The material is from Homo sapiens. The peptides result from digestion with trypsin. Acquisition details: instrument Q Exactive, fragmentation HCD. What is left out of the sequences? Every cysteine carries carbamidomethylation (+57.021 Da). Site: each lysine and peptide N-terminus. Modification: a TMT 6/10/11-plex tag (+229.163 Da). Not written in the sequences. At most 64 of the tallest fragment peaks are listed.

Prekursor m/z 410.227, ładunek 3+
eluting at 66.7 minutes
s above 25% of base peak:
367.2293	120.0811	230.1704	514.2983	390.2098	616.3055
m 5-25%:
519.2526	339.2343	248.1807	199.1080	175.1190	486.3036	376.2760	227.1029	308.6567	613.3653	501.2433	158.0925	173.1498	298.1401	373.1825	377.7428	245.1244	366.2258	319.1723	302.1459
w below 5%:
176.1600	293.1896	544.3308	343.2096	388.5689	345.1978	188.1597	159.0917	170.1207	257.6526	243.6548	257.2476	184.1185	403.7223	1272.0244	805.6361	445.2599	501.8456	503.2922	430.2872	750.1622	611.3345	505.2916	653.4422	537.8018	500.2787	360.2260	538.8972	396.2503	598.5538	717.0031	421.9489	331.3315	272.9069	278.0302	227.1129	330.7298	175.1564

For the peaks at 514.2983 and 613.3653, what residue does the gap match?
Subtraction gives 99.0670, which matches the residue mass of valine (V) (99.0684).

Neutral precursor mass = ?
1227.659 Da, which is the difference m/z − 1.00728 multiplied by 3.

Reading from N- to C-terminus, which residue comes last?
Arginine, written R.

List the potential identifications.
HFVPEAGSR
Posterior probability: 99%

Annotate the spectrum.
175.1190	y1
319.1723	y3
390.2098	y4
519.2526	y5
616.3055	y6
308.6567	y6 2+
367.2293	b1
184.1185	b1 2+
514.2983	b2
257.6526	b2 2+
613.3653	b3
158.0925	y1-NH3
245.1244	y2-NH3
302.1459	y3-NH3
373.1825	y4-NH3
501.2433	y5-H2O
339.2343	a1
486.3036	a2
199.1080	internal PE-CO
227.1029	internal PE
298.1401	internal PEA
120.0811	immonium F
230.1704	intact tag

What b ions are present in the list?
b1, b2 and b3.

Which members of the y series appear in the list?
y1, y3, y4, y5 and y6.